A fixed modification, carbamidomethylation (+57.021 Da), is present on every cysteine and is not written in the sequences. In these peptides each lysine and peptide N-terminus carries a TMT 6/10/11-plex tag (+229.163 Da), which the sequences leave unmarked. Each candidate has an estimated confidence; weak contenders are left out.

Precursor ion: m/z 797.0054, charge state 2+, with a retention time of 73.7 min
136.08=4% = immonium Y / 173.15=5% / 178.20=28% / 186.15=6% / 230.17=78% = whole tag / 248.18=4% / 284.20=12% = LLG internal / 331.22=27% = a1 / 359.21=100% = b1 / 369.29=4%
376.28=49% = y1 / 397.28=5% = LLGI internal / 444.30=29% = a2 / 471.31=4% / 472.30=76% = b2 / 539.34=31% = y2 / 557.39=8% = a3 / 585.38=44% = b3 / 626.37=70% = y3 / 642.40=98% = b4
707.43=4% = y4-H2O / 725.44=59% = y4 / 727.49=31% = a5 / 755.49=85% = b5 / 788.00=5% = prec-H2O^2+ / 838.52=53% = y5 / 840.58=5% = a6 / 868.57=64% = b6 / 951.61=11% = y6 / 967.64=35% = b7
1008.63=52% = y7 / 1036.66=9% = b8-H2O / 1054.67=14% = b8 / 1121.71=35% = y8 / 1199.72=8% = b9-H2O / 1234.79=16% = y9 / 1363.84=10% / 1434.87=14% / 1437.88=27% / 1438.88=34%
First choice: ELLGILVSYK, 0.50; EILGIIVSYK, 0.50

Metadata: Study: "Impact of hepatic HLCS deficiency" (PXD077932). The sample originates from Mus musculus. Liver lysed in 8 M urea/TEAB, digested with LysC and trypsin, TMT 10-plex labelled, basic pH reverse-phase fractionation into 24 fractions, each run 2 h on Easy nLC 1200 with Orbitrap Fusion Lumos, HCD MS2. Recorded for this sample: run type: fraction series; material: liver; genotype: Hlcs floxed; time: 24 h fasted; tmt mix: eGFP-injected control and iCre-injected Hlcs liver knockout; fraction: 24. Protease used: trypsin. Mass spectrometer Orbitrap Fusion Lumos, fragmentation HCD.